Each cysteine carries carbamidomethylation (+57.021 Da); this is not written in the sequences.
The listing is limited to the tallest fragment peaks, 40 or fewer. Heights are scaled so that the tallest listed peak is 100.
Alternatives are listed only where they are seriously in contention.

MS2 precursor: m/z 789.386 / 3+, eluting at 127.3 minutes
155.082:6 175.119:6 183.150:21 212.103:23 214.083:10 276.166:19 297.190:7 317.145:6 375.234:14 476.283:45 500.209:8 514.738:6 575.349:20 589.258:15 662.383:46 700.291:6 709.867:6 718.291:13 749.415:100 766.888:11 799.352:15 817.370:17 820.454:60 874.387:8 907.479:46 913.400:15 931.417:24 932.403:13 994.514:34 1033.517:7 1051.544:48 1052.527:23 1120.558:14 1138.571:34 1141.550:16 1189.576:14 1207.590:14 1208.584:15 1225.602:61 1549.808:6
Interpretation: ASASGSGAQ[+0.9840]VGGPISSGSSASSVTVTR (almost certain)
Modifications: deamidation on Q9
Molecular formula: C94H160N30O41
Matched intensity: 89%
Neutral mass: 2365.136 Da
Ions assigned: 155.082 [int GP], 175.119 [y1], 212.103 [b3-18], 276.166 [y2], 317.145 [b4], 375.234 [y3], 476.283 [y4], 500.209 [b7-18], 575.349 [y5], 589.258 [b8], 662.383 [y6], 700.291 [b9-18], 709.867 [y15-17^2], 718.291 [b9], 749.415 [y7], 766.888 [y17-17^2], 799.352 [b10-18], 817.370 [b10], 820.454 [y8], 874.387 [b11], 907.479 [y9], 913.400 [b12-18], 931.417 [b12], 994.514 [y10], 1033.517 [y11-18], 1051.544 [y11], 1120.558 [y12-18], 1138.571 [y12], 1141.550 [b14], 1207.590 [y13-18], 1208.584 [y13-17], 1225.602 [y13]

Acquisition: The sample was obtained from Homo sapiens. Recorded for this sample: strain: U2OS; material: whole cell lysate; method: SILAC (light vs heavy arginine), Q Exactive Top10 DDA. The proteins underwent trypsin digestion. The fragmentation method was HCD.